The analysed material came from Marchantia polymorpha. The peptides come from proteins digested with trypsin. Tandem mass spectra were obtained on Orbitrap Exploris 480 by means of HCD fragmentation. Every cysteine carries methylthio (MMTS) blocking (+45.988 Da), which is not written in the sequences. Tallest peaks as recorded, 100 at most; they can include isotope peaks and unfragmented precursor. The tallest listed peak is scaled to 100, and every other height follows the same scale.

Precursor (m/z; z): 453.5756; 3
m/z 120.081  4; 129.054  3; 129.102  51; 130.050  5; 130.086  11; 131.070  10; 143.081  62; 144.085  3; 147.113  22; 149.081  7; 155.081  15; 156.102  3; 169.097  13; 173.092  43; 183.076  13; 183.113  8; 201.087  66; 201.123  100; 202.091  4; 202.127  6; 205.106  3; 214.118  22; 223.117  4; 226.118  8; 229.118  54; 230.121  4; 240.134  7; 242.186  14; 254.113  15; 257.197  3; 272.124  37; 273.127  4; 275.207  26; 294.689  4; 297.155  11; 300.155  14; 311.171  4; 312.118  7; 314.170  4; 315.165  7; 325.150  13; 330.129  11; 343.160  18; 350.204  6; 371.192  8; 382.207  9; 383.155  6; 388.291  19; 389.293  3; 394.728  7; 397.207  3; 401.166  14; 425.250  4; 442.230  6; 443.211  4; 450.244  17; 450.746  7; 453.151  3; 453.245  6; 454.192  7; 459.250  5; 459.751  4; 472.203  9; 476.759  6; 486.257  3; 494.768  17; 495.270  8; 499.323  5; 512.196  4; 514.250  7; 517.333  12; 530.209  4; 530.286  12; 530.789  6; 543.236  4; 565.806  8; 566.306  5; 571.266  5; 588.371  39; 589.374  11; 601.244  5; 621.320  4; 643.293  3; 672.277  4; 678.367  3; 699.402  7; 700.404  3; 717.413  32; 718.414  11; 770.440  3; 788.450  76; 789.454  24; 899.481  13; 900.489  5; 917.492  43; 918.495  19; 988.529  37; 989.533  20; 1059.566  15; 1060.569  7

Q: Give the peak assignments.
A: 129.102: y(1)-H2O, 130.086: y(1)-NH3, 143.081: int AA, 144.085: int AA+i, 147.113: y(1), 173.092: int EA-CO, 183.076: int EA-H2O, 201.087: int EA, 201.123: a(2), 202.091: int EA+i, 202.127: a(2)+i, 214.118: int AAA, 229.118: b(2), 230.121: b(2)+i, 242.186: int LK, 254.113: int EAA-H2O, 257.197: y(2)-H2O, 272.124: int EAA, 273.127: int EAA+i, 275.207: y(2), 294.689: y(5)(2+), 300.155: b(3), 312.118: int EAE-H2O, 314.170: int AEL, 330.129: int EAE, 343.160: int EAAA, 350.204: y(6)-H2O(2+), 371.192: b(4), 388.291: y(3), 389.293: y(3)+i, 394.728: y(7)(2+), 401.166: int AEAE, 442.230: b(5), 443.211: int EAEL, 450.244: y(8)-H2O(2+), 450.746: y(8)-H2O(2+)+i, 459.250: y(8)(2+), 459.751: y(8)(2+)+i, 486.257: y(9)-NH3(2+), 494.768: y(9)(2+), 495.270: y(9)(2+)+i, 499.323: y(4)-H2O, 517.333: y(4), 530.286: y(10)(2+), 530.789: y(10)(2+)+i, 565.806: y(11)(2+), 566.306: y(11)(2+)+i, 571.266: b(6), 588.371: y(5), 589.374: y(5)+i, 621.320: y(12)-H2O(2+), 699.402: y(6)-H2O, 700.404: y(6)-H2O+i, 717.413: y(6), 718.414: y(6)+i, 770.440: y(7)-H2O, 788.450: y(7), 789.454: y(7)+i, 899.481: y(8)-H2O, 900.489: y(8)-H2O+i, 917.492: y(8), 918.495: y(8)+i, 988.529: y(9), 989.533: y(9)+i, 1059.566: y(10), 1060.569: y(10)+i

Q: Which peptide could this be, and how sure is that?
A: VEAAAEAEAELKK 99%